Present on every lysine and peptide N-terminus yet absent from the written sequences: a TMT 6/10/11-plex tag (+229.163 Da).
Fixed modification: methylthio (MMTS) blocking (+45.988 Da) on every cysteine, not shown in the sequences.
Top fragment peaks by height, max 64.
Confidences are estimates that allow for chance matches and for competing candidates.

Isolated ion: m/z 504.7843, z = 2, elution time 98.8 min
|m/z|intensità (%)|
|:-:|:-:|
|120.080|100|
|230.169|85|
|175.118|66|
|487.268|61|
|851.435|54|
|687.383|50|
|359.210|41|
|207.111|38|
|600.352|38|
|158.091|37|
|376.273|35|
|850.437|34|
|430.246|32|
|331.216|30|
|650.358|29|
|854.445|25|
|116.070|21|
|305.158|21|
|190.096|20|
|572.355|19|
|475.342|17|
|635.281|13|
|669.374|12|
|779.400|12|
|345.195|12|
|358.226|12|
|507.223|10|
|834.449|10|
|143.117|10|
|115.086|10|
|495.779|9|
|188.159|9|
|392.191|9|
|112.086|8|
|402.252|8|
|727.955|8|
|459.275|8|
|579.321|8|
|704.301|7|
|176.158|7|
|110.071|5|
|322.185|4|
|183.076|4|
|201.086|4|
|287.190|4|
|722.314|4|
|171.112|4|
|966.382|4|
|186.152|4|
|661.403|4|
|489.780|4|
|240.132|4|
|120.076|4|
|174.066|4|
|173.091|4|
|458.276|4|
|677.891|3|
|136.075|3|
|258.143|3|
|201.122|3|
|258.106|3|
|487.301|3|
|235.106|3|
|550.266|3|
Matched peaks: 175.118 = y1 +R | 322.185 = y2 +F | 579.321 = y5 +GLS | 650.358 = y6 +A | 359.210 = b1 +E | 430.246 = b2 +A | 487.268 = b3 +G | 600.352 = b4 +L | 687.383 = b5 +S | 834.449 = b6 +F | 158.091 = y1-NH3 | 305.158 = y2-NH3 | 392.191 = y3-NH3 | 669.374 = b5-H2O | 331.216 = a1 | 402.252 = a2 | 459.275 = a3 | 572.355 = a4 | 495.779 = prec-H2O^2+ | 143.117 = int(GL-CO) | 171.112 = int(GL) | 201.122 = int(LS) | 207.111 = int(SF-CO) | 235.106 = int(SF) | 240.132 = int(GLS-H2O) | 258.143 = int(GLS) | 112.086 = immonium R-NH3 | 120.080 = immonium F | 230.169 = intact tag
Best candidate: EAGLSFR, 0.99
Elemental formula: C42[13C]4H74N11[15N]O13
Calculated mass: 1007.5603 Da
Explained intensity: 67%
Stretches of unproven order: none

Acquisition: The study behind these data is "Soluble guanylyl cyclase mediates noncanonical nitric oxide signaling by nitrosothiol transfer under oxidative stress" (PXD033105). The study covers Mus musculus and Rattus norvegicus. The protease used was trypsin. Which instrument? Q Exactive HF.